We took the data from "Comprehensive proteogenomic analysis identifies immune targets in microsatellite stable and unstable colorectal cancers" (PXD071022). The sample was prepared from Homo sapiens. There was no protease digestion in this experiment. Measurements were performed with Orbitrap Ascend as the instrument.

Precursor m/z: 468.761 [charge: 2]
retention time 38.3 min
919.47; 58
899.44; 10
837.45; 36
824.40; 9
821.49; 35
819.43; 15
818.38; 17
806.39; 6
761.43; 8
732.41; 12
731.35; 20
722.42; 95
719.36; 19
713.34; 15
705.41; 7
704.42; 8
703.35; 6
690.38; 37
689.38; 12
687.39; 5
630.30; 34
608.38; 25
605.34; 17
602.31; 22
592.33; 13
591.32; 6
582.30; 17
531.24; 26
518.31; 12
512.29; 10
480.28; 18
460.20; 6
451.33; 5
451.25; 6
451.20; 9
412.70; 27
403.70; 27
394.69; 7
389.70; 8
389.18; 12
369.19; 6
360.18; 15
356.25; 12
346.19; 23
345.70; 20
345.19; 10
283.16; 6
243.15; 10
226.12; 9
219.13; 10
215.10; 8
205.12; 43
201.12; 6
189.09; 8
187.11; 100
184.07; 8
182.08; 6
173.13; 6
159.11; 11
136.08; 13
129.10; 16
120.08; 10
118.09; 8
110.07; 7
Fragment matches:
m/z 118.09: y1 +V
m/z 205.12: y2 +S
m/z 480.28: y4 +KF
m/z 608.38: y5 +K
m/z 722.42: y6 +N
m/z 821.49: y7 +V
m/z 215.10: b2 +DV
m/z 732.41: b6
m/z 819.43: b7 +S
m/z 704.42: y6-H2O
m/z 187.11: a2
m/z 518.31: internal-NKKF
m/z 120.08: F immonium
Candidate peptides:
1. DVNKKFSV, 99%
Modifications: none
Formula: C42H69N11O13
Calculated monoisotopic mass: 935.5076 Da
Intensity explained: 35%
Backbone bonds with an ion: 6 of 7
Protein match: Vacuolar protein sorting-associated protein 26A (VPS26A, O75436)
Protein positions: 263-270
Precursor neutral mass: 935.507 Da
Order not shown by the fragments: K5-F6